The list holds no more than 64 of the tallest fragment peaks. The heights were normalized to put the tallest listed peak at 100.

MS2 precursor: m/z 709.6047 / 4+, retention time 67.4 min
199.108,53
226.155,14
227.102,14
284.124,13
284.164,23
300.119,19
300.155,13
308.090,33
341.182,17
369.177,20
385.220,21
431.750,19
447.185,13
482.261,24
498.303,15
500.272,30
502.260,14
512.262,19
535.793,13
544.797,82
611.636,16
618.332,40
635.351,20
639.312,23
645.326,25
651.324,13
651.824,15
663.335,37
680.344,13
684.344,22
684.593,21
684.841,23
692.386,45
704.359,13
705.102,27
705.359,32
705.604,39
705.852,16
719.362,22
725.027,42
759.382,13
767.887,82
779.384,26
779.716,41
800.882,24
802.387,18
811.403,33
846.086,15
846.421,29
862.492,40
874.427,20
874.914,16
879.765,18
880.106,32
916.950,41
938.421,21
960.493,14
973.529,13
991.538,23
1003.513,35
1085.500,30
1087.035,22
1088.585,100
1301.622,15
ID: TPTSLYPKDPNSPSDFPEGLGHITHK
Reliability: confident
Identified fragments: 1088.59 y(10), 544.80 y(10) 2+, 767.89 y(14) 2+, 199.11 b(2), 692.39 y(6), 725.03 y(20) 3+, 779.72 y(21) 3+ 13C, 916.95 y(17) 2+, 618.33 y(11) 2+, 862.49 y(8), 663.34 b(6), 1003.51 b(9), 811.40 y(15) 2+, 880.11 y(24) 3+ 13C, 500.27 b(5), 846.42 y(23) 3+ 13C, 705.10 p-H2O 4+, 779.38 y(21) 3+, 645.33 b(6)-H2O, 482.26 b(5)-H2O, 800.88 b(15) 2+, 991.54 y(9), 684.84 y(25) 4+ 13C2, 639.31 int. PKDPNS, 684.34 y(25) 4+, 719.36 y(13) 2+, 1087.04 y(20) 2+, 385.22 y(3), 684.59 y(25) 4+ 13C, 369.18 b(4)-H2O, 300.12 int. PSD, 512.26 y(14) 3+, 431.75 y(8) 2+, 879.77 y(24) 3+, 341.18 int. PKD, 611.64 y(17) 3+, 498.30 y(4), 651.82 b(12) 2+ 13C, 846.09 y(23) 3+, 226.16 int. PK, 502.26 b(9) 2+, 227.10 int. PE, 300.16 b(3), 535.79 y(10)-H2O 2+, 284.12 int. PEG, 973.53 y(9)-H2O, 651.32 b(12) 2+, 447.19 int. PSDF, 759.38 y(14)-NH3 2+

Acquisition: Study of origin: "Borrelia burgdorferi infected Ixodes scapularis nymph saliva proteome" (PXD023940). The study identifies saliva proteins secreted by Ixodes scapularis nymph ticks, uninfected or infected with Borrelia burgdorferi, to find candidates linked to Lyme disease transmission. Saliva was collected non-invasively from unfed nymphs, from nymphs fed on rabbits every 12 h through 72 h, and from replete-fed nymphs. Each time point was analysed by LC-MS/MS in triplicate. Sample conditions: organism: Ixodes scapularis; material: saliva. Proteolysis: trypsin. The instrument was Q Exactive.